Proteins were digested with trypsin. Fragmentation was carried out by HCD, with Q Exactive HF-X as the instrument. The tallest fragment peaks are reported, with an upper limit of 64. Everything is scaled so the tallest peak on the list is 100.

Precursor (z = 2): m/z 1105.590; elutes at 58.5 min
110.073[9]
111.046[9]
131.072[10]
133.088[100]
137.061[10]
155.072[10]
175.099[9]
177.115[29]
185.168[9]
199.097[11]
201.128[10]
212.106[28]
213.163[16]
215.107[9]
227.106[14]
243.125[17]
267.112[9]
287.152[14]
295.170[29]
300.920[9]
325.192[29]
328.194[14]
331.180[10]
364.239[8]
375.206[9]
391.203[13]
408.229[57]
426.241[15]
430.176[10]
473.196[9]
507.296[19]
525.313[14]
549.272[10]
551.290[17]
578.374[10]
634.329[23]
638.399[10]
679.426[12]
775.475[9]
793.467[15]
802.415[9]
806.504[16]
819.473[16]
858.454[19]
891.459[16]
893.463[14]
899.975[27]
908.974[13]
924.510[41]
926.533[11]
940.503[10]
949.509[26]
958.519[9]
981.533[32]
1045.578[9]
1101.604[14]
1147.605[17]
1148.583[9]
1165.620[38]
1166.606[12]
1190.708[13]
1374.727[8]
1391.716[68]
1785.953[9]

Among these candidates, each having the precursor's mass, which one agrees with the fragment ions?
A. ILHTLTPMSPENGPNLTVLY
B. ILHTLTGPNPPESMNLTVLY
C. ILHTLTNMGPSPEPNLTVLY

Final answer: C, ILHTLTNMGPSPEPNLTVLY. Totals of matched b and y ions: 9 for A, 7 for B and 13 for C.

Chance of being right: 99%
Peak assignments:
110.073,Imm-H
295.170,y2
325.192,PNL internal
364.239,b3
426.241,PNLT internal
525.313,PNLTV internal
551.290,PEPNL internal
578.374,b5
638.399,PNLTVL internal
679.426,b6
793.467,b7
819.473,y7
858.454,b16(2+)
899.975,b17-H2O(2+)
908.974,b17(2+)
924.510,b8
949.509,b18-H2O(2+)
958.519,b18(2+)
981.533,b9
1045.578,y9
1147.605,b11-H2O
1148.583,b11-NH3
1165.620,b11
1391.716,b13